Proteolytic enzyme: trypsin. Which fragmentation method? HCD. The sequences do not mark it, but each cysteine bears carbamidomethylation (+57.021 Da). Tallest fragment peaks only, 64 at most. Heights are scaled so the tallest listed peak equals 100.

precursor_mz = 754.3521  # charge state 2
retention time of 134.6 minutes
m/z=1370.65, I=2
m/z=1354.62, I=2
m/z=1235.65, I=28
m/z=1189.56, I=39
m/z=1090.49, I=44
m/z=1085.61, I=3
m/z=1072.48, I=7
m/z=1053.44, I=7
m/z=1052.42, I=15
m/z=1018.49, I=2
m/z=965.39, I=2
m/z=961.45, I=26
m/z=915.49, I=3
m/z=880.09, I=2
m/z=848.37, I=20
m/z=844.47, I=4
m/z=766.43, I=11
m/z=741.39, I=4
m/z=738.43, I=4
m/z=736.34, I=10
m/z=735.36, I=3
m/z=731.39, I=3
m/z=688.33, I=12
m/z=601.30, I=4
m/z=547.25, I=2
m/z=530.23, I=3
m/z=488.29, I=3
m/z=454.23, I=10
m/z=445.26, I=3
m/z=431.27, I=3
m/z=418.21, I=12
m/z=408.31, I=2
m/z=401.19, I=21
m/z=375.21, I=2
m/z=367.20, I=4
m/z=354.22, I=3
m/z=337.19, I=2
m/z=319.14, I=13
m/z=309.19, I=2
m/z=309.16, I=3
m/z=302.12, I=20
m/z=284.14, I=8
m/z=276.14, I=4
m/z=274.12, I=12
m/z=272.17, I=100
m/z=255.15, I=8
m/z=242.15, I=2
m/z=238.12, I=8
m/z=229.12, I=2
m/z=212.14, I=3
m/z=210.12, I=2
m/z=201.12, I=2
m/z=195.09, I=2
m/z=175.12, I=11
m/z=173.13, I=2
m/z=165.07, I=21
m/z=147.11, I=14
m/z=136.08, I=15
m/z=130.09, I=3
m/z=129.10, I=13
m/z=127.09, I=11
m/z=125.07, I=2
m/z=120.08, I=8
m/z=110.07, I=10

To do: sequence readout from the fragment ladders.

Precursor neutral mass is 1506.690 Da (m/z 754.3521, charge state 2+).

y series from the C-terminal end, starting value H2O + H+ (19.018):
y1 147.11: +128.09 = K
y3 367.20: +220.09 = a gap consistent with G + Y
y4 454.23: +87.03 = S
y5 601.30: +147.07 = F
y6 688.33: +87.03 = S
y7 848.37: +160.04 = C(+57.02)
y8 961.45: +113.08 = L/I
y9 1090.49: +129.04 = E
y10 1189.56: +99.07 = V
Gap between the last y ion and the whole peptide (MH+): 318.14 = a stretch that the mass alone does not identify

b ladder, read from the N-terminal end, beginning with a proton (1.007):
b? 319.14: +318.13 = a stretch that the mass alone does not identify
b? 418.21: +99.07 = V

Putting the steps together: [318.13 Da]VELCSFS[220.09 Da]K. This is not a full sequence. L stands for leucine or isoleucine, which have the same mass.

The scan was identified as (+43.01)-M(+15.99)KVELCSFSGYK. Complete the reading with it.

The gap of 318.13 is (+43.01)-M(+15.99)K, calculated 318.136.
The gap of 220.09 is GY, calculated 220.085.
Peptide mass: 1506.685 Da (calculated).

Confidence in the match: 95%
Peak annotations: {"imm(F)": 120.08, "y1-H2O": 129.10, "y1-NH3": 130.09, "imm(Y)": 136.08, "y1": 147.11, "int. VE-CO": 201.12, "int. VE": 229.12, "b2-CH4SO": 255.15, "int. LC": 274.12, "b2-NH3": 302.12, "b2": 319.14, "b3-CH4SO": 354.22, "y3": 367.20, "b3-NH3": 401.19, "b3": 418.21, "y4": 454.23, "b4-NH3": 530.23, "y5": 601.30, "y6": 688.33, "y7": 848.37, "y8": 961.45, "y9-H2O": 1072.48, "y9": 1090.49, "y10": 1189.56}